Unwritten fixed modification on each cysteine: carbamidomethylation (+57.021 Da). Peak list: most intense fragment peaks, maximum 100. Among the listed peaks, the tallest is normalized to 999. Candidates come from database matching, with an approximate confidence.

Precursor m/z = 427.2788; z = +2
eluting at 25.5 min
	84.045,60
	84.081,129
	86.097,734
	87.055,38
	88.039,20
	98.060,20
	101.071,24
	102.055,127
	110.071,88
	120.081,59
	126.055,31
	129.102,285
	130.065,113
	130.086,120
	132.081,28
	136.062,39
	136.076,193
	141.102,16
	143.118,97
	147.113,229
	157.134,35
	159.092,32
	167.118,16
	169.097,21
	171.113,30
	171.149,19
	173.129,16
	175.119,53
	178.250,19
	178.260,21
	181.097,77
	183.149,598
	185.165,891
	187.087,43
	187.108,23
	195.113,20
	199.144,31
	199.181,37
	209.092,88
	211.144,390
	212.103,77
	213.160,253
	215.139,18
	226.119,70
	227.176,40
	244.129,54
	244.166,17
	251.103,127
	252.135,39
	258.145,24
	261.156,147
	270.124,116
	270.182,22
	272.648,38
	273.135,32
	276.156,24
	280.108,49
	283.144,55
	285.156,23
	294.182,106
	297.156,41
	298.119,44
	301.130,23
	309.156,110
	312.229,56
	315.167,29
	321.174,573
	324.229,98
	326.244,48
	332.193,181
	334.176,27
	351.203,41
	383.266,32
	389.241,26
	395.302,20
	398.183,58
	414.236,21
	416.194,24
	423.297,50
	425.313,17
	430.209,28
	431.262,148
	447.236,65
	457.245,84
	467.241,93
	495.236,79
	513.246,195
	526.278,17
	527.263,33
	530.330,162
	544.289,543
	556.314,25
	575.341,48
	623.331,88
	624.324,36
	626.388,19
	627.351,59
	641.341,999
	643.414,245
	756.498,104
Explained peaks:
84.081 Imm-K-NH3
86.097 Imm-L/I
87.055 Imm-N
129.102 y(1)-H2O
130.086 y(1)-NH3
147.113 y(1)
183.149 a(2)
211.144 b(2)
244.129 y(2)-NH3
261.156 y(2)
270.182 int. VVA
285.156 int. VAN
312.229 int. IVV
315.167 y(3)-NH3
324.229 b(3)
326.244 int. LIV
332.193 y(3)
383.266 int. IVVA
395.302 a(4)
414.236 y(4)-NH3
423.297 b(4)
425.313 int. LIVV
431.262 y(4)
530.330 y(5)
626.388 y(6)-NH3
643.414 y(6)
756.498 y(7)
Peptide: PLIVVANK
Reliability: 99%
Other contenders: none
Modifications: none; Elemental formula: C40H72N10O10; Monoisotopic mass: 852.5433 Da; Intensity explained: 37%; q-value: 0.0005; Precursor neutral mass: 852.543 Da

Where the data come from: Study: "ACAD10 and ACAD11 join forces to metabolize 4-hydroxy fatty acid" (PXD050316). Sample species: Homo sapiens. Experimental condition: material: cell lysate affinity pull-down; extract: anti-HA pull-down. The peptides come from proteins digested with trypsin. Which instrument and fragmentation? Orbitrap Fusion Lumos and HCD.